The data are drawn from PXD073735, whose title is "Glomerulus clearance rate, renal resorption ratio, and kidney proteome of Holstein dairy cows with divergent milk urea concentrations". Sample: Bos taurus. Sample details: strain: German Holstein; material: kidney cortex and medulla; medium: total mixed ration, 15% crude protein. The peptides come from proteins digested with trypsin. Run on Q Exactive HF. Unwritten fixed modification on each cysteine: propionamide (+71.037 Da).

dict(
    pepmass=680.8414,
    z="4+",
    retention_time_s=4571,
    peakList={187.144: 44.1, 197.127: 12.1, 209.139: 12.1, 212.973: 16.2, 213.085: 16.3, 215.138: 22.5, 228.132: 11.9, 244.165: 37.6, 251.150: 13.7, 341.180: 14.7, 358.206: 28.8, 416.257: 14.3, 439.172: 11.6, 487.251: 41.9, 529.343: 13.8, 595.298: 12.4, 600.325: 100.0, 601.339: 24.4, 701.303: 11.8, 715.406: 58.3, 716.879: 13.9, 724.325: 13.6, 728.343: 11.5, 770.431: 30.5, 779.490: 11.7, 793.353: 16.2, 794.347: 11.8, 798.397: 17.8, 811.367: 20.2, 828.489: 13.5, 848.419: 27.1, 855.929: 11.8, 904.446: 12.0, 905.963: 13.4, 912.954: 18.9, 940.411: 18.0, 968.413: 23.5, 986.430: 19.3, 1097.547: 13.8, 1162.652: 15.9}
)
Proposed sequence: no reliable match